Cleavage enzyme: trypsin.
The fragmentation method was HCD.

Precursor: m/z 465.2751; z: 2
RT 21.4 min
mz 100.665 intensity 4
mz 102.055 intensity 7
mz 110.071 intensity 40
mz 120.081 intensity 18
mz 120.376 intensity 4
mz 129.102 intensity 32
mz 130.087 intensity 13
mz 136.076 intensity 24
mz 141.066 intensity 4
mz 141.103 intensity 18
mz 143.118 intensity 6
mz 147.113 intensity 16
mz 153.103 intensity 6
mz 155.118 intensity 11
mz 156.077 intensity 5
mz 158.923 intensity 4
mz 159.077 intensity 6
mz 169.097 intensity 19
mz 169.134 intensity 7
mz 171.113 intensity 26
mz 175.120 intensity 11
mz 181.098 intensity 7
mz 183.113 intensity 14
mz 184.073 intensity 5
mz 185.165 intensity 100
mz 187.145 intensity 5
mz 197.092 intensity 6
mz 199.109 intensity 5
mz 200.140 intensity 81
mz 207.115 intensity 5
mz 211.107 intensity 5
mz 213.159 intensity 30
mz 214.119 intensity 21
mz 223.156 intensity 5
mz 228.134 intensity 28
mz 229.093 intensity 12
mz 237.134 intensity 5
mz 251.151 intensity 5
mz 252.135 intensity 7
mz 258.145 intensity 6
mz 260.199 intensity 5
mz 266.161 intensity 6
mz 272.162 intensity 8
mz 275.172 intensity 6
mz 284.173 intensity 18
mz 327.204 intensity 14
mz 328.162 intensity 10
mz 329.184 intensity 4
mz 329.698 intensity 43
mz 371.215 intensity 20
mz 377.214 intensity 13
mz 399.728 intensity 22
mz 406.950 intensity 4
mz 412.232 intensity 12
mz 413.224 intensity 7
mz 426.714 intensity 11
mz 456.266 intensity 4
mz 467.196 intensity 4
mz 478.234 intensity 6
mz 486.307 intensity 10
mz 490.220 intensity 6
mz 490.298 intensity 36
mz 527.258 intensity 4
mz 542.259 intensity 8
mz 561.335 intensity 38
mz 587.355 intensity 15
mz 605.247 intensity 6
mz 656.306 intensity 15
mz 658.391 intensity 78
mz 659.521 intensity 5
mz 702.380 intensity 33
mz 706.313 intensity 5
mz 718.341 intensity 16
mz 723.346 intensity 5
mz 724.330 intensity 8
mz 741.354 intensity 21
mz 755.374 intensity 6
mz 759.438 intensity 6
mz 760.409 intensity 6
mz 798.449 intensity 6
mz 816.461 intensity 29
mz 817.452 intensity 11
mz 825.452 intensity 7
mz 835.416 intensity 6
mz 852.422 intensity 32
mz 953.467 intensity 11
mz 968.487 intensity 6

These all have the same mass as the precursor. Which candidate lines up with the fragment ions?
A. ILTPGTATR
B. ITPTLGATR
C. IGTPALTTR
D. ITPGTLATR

The answer is C.

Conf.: 99%
Assignments:
143.118,a2
153.103,b2-H2O
171.113,b2
175.120,y1
272.162,b3
329.698,y6++
371.215,y7-H2O++
377.214,y3
399.728,y8-H2O++
456.266,precursor-H2O++
490.298,y4
561.335,y5
658.391,y6
759.438,y7
798.449,y8-H2O
816.461,y8
Apparently also in the isolation window: VLVNNIDVDHQK, charge 3, m/z 465.25; its peaks: y1 147.113, b2 213.159, y2 275.172, y3 412.232, y4 527.258, y6 741.354, y8 968.487